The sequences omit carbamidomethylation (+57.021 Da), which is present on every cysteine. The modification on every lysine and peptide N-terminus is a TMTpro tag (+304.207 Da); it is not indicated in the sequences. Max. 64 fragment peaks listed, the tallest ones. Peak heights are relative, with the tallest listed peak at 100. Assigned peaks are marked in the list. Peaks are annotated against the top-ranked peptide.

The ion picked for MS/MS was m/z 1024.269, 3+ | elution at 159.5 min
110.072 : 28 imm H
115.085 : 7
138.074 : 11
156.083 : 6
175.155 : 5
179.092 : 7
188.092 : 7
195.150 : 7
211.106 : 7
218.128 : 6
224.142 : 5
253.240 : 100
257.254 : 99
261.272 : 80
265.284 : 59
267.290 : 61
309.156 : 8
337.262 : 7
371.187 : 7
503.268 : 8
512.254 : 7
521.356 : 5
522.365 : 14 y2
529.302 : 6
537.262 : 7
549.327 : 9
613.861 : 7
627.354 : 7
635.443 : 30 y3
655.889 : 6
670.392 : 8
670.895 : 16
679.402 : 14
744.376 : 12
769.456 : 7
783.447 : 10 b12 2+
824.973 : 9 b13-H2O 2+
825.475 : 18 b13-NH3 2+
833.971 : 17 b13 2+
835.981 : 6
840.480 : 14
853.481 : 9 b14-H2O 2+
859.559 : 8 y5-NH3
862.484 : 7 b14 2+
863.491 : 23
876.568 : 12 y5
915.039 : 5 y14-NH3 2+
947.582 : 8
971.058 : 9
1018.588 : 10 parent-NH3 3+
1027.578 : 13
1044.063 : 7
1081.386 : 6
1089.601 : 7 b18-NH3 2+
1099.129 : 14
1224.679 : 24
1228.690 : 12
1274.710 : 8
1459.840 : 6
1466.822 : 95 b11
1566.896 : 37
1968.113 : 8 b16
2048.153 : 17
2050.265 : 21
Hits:
1) AIVHSVGQELQVTGPFNLQLIAK - 90%
PTMs: only the fixed ones
Elemental formula: C128[13C]14H234N32[15N]4O38
Theoretical neutral mass: 3069.7836 Da
Intensity explained: 26%
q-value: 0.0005
Measured neutral mass: 3069.785 Da

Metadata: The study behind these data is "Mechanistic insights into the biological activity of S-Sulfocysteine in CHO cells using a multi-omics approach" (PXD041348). The sample originates from Cricetulus griseus. Sample details: run type: fraction series; strain: CHO-K1 GS; material: cells; extract: tryptic peptides, high pH reversed-phase fraction; fraction: fraction 4. Proteolysis: trypsin. Measured on timsTOF Pro.